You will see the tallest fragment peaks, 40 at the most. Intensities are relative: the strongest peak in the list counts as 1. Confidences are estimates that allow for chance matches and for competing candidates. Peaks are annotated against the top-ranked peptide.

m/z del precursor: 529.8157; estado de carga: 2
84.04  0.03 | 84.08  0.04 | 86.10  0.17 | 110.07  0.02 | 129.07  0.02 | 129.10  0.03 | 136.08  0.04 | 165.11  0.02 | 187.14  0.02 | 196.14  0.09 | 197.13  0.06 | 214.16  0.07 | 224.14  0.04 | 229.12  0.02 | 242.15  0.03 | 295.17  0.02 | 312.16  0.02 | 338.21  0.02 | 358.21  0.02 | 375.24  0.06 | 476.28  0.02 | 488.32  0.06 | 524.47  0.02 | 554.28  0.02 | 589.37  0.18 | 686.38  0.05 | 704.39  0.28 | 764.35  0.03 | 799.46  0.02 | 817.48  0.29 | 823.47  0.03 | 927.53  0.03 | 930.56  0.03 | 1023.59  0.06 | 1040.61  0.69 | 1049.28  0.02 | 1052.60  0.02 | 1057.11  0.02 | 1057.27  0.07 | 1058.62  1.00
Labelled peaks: y(3)+ +RSL at 375.24, y(4)+ +I at 488.32, y(5)+ +T at 589.37, y(6)+ +D at 704.39, y(7)+ +L at 817.48, y(8)+ +L at 930.56, b(2)+ +QL at 242.15, b(8)+ at 927.53, y(3)-NH3+ at 358.21, y(6)-H2O+ at 686.38, y(7)-H2O+ at 799.46, b(2)-H2O+ at 224.14, b(3)-NH3+ at 338.21, b(5)-NH3+ at 554.28, b(7)-NH3+ at 823.47, a(2)+ at 214.16, p+ at 1058.62, imm(Q-NH3) at 84.04, imm(L/I) at 86.10
Match: QLLDTIRSL, secure, 99%
Modifications: none
Formula: C46H83N13O15
Monoisotopic mass: 1057.6132 Da
Precursor error: +3.5 ppm
Explained intensity: 65%
Protein: HAUS augmin-like complex subunit 7 (HAUS7, Q99871)
Location: 132-140
Species: Homo sapiens
Measured neutral mass: 1057.617 Da
Order taken from the database: R7-S8

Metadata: This one is from Homo sapiens. The sample: run type: fraction series; strain: SK-N-MC expressing HLA-A*02:01; material: cells; health: Ewing sarcoma; treatment: untreated; extract: HLA class I peptides (bb7.2 immunoprecipitation); fraction: 6. The experiment did not involve protease digestion of the sample. MS used: Orbitrap Fusion.